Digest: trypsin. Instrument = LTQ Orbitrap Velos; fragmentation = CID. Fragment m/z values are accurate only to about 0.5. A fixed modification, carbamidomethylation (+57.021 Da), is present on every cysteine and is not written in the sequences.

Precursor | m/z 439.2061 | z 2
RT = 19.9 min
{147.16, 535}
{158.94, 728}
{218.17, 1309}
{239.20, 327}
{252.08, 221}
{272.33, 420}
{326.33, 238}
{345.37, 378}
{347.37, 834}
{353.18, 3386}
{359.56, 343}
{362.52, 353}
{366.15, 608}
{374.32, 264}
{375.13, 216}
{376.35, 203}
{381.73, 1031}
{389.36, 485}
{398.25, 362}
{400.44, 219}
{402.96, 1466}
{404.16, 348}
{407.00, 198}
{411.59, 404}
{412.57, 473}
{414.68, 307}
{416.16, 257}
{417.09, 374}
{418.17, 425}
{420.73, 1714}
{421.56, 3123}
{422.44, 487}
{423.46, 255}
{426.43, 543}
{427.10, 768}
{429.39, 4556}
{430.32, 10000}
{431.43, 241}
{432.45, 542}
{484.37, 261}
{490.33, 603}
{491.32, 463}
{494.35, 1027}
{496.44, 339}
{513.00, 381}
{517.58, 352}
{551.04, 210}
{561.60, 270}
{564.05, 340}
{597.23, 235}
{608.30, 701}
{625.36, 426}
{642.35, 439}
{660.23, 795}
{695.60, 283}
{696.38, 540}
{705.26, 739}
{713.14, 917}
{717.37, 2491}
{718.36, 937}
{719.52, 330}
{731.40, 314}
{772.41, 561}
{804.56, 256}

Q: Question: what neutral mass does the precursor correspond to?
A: Neutral mass = 2 × (m/z − 1.00728) = 876.398 Da.

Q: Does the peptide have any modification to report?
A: Modifications to report: none.

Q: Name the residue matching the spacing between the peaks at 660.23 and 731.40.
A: A difference of 71.17 is observed; it matches alanine (A), residue mass 71.04.

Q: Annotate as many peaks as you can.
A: precursor-H2O++ 430.32, y(6)++ 353.18, y(2) 218.17, y(7)++ 381.73, y(4) 494.35, b(7)-H2O 713.14, y(3) 347.37, b(6) 660.23, y(5) 608.30, b(4)-H2O 366.15, y(1) 147.16, b(6)-H2O 642.35, b(7) 731.40, b(3)-H2O 252.08

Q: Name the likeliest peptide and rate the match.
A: DGPNFEAK [firm]

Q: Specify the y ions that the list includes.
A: y1, y2, y3, y4, y5, y6 and y7.

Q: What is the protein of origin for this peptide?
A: Major facilitator superfamily (MFS) profile domain-containing protein (BN1708_011333, A0A0G4KZ71), residues 178 to 185 (not unique: other genes encoding it, 4).

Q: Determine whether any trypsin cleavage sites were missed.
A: Zero missed sites.